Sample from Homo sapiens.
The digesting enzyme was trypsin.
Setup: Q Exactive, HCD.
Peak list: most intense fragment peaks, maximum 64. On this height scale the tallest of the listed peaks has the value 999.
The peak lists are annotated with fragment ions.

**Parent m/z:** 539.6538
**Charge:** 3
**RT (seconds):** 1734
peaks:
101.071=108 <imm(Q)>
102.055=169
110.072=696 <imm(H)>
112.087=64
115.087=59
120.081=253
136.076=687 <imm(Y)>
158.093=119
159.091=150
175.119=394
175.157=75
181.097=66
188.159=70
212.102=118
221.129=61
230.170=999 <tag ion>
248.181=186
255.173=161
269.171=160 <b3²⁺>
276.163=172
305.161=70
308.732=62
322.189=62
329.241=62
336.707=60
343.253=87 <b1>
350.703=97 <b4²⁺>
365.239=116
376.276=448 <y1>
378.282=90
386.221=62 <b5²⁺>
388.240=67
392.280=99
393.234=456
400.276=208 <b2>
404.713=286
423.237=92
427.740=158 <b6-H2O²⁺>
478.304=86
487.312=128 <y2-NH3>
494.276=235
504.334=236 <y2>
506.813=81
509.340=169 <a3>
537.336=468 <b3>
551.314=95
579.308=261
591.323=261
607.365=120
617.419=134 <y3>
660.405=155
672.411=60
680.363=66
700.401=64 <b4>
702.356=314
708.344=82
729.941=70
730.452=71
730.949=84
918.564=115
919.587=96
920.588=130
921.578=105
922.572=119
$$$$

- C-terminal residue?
  Lysine, K.

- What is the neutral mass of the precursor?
  Take the m/z, subtract 1.00728, multiply what remains by 3, and you get 1615.940 Da.

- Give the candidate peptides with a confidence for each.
  [TMT6plex]-LGHYATQLQK[TMT6plex]
Match probability: 99%

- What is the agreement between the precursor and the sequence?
  With a calculated m/z of 539.6557, the error comes to -3.5 ppm.

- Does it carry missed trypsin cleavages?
  None were missed.

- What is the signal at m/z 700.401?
  The peak at m/z 700.401 is b4: the first 4 residues (LGHY), charge 1+.